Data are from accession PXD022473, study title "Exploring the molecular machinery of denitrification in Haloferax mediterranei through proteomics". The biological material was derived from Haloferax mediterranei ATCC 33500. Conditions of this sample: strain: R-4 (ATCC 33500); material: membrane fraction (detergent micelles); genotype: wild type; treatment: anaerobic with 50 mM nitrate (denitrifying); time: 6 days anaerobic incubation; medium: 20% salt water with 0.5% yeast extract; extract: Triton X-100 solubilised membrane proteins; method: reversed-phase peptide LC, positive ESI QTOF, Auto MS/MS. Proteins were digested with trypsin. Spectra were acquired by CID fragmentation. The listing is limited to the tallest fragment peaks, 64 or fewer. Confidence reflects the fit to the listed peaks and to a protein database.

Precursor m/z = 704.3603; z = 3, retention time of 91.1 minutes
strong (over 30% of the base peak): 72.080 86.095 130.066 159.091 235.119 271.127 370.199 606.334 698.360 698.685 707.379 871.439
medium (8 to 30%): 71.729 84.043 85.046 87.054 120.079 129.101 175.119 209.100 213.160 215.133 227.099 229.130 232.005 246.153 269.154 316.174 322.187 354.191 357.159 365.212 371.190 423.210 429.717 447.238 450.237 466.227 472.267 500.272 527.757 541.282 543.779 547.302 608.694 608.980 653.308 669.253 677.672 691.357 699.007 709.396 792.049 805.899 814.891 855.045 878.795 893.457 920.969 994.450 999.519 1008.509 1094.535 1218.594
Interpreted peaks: y1 +R 175.119 | y2 +F 322.187 | y5 +GVQ 606.334 | y6 +T 707.379 | y6²⁺ 354.191 | y7 +W 893.457 | y7²⁺ 447.238 | y9 +SN 1094.535 | y15²⁺ 871.439 | y16²⁺ +V 920.969 | b2 +(fo)-EL 271.127 | b3 +V 370.199 | b11 1218.594 | y11-H2O²⁺ 653.308 | b8-NH3²⁺ 450.237 | b9-H2O 999.519 | b9-H2O²⁺ 500.272 | b10-H2O²⁺ 543.779 | precursor-H2O³⁺ 698.360 | precursor-NH3³⁺ 698.685 | int. LV 213.160 | int. PH 235.119 | Imm-V 72.080 | Imm-E-H2O 84.043 | Imm-L/I 86.095 | Imm-N 87.054 | Imm-F 120.079 | Imm-W 159.091
Best hit: (fo)-ELVPHALQTSNWTGVQFR
How sure: 40%
Other possibilities: n/a
Neutral mass: 2110.059 Da